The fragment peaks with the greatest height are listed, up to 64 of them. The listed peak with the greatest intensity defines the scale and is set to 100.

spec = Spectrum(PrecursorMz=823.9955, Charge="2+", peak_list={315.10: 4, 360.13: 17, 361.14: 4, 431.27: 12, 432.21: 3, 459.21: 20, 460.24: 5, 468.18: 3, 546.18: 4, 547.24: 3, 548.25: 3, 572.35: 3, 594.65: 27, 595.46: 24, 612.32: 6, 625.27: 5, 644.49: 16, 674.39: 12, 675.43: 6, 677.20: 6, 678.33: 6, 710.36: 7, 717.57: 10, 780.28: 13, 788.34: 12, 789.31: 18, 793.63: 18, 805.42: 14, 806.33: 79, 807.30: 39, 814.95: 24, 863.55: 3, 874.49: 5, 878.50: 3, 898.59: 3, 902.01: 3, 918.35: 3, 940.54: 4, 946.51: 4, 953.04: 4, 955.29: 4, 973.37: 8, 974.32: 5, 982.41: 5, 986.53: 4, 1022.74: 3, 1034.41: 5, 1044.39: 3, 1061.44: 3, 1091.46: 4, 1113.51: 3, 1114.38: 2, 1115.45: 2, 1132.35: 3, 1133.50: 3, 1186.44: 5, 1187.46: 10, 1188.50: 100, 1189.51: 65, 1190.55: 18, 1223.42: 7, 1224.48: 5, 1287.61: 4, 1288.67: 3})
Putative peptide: IVFVPGC(+57.02)SIPLTIVK(+4.03) (high)
PTMs: carbamidomethylation on C7 and a SILAC label on K15
Formula: C78H127[2H]4N17O19S
Mass error: -0.9 ppm
Explained intensity: 46%
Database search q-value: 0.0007
Precursor neutral mass: 1645.976 Da
Order not fixed by the main ion series: I1-F3, G6-C7, S8-I9, P10-K15
Peaks accounted for:
m/z 360.13: b3
m/z 361.14: b3 isotope
m/z 431.27: a4
m/z 459.21: b4
m/z 460.24: b4 isotope
m/z 594.65: y11 2+
m/z 644.49: y12 2+
m/z 674.39: y6
m/z 675.43: y6 isotope
m/z 814.95: prec-H2O 2+
m/z 874.49: y8
m/z 973.37: b9
m/z 974.32: b9 isotope
m/z 1091.46: y10
m/z 1188.50: y11
m/z 1189.51: y11 isotope
m/z 1287.61: y12
m/z 1288.67: y12 isotope

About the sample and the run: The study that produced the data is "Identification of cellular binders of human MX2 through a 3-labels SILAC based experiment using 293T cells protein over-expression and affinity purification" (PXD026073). Species: Homo sapiens. The sample: strain: 293T; material: cell lysate; extract: streptavidin affinity purification. Proteolysis: trypsin. Data acquired on LTQ Orbitrap Velos. Fragments were measured at unit resolution, so match them within 0.5 m/z.